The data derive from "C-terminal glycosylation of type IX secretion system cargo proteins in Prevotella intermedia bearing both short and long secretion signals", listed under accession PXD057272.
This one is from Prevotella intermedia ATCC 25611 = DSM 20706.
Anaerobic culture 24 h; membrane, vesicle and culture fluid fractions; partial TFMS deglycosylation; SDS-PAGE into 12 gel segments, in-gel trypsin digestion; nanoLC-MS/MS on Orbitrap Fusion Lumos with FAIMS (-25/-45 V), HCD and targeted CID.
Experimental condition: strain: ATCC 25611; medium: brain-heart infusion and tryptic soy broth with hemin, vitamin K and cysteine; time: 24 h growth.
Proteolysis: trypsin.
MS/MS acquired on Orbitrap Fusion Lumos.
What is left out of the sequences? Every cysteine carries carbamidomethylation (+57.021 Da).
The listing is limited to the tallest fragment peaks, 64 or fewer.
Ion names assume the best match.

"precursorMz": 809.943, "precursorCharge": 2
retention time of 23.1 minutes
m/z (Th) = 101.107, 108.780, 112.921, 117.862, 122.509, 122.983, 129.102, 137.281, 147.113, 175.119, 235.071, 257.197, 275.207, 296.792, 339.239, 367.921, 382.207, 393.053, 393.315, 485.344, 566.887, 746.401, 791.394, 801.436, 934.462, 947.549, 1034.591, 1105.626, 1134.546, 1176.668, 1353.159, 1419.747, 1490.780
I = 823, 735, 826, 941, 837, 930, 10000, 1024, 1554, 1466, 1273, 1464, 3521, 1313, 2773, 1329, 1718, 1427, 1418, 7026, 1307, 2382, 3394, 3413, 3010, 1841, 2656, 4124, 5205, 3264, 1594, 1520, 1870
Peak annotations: 147.113 y1, 275.207 y2, 485.344 y4, 947.549 y8, 1034.591 y9, 1105.626 y10, 1176.668 y11, 1419.747 y13, 1490.780 y14, 934.462 b9, 1134.546 b11, 129.102 y1-H2O, 257.197 y2-H2O, 101.107 a1, 801.436 precursor-NH3²⁺, 339.239 internal PIK
Suggested sequence: KANEAASYVAEPIKK
How sure: 99%
Modified residues: none
Explained intensity: 69%
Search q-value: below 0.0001
Source protein: Methionine--tRNA ligase (metG, A0A2M8TIC0)
Protein positions: 565-579
Species: Prevotella intermedia
Measured neutral mass: 1617.871 Da
Residues whose order the peaks leave open: N3-E4, Y8-V9, A10-E11, P12-I13